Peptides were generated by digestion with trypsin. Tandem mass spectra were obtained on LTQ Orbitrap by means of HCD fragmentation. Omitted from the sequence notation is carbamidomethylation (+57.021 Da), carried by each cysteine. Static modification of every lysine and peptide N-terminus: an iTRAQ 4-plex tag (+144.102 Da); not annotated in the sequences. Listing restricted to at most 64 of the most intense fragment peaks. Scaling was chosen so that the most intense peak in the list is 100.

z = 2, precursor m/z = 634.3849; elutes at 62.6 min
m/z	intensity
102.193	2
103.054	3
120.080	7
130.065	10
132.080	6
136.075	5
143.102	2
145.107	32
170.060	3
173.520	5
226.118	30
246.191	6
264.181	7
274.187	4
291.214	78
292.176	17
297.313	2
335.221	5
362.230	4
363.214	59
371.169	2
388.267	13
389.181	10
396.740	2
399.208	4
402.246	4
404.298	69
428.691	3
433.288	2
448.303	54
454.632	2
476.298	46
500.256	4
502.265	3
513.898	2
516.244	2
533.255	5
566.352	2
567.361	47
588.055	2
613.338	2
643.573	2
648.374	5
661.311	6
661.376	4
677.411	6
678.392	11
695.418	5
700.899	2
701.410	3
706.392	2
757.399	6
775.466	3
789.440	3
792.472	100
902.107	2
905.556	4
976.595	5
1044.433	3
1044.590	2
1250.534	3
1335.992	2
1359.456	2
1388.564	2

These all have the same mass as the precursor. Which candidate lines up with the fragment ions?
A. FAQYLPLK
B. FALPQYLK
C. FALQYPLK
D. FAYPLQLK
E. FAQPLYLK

Answer: B, FALPQYLK. The matched b and y ions number 6 for A, 12 for B, 9 for C, 6 for D and 8 for E.

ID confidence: firm
Peak identities:
291.214 → y1
404.298 → y2
567.361 → y3
695.418 → y4
792.472 → y5
396.740 → y5^2
905.556 → y6
976.595 → y7
292.176 → b1
363.214 → b2
476.298 → b3
701.410 → b5
274.187 → y1-NH3
677.411 → y4-H2O
678.392 → y4-NH3
264.181 → a1
335.221 → a2
448.303 → a3
226.118 → int PQ
389.181 → int PQY
502.265 → int LPQY
120.080 → F immonium
136.075 → Y immonium